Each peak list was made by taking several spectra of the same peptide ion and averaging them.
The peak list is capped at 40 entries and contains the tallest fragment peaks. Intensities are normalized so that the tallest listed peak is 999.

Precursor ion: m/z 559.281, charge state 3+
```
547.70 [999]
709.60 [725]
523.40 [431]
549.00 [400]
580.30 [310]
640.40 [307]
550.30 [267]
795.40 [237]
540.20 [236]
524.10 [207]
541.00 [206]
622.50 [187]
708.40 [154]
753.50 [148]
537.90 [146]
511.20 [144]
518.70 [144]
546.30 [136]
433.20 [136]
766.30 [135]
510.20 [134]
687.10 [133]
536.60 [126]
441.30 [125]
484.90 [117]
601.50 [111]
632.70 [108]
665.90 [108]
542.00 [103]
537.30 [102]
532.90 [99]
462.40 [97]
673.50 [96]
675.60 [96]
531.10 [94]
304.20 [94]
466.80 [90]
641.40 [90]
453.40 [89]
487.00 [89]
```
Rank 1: KGDPLELQSQFEER
Confidence: high, 99%
Modifications: none
Formula: C72H114N20O26
Theoretical neutral mass: 1674.8213 Da
Cleavages seen: 7 of 13
Species: Schizosaccharomyces pombe
Peak annotations: 549.00 (b10^2) | 580.30 (y4) | 640.40 (b6) | 795.40 (y6) | 622.50 (b11^2) | 708.40 (y5) | 753.50 (b7) | 518.70 (y8^2) | 433.20 (y3) | 687.10 (b12^2) | 441.30 (b8^2) | 484.90 (b9^2) | 462.40 (y7^2) | 304.20 (y2) | 641.40 (b6 isotope)

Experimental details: The material is from Schizosaccharomyces pombe. Dissociation method: CID. Low-resolution MS/MS; allow 0.5 m/z on fragment masses.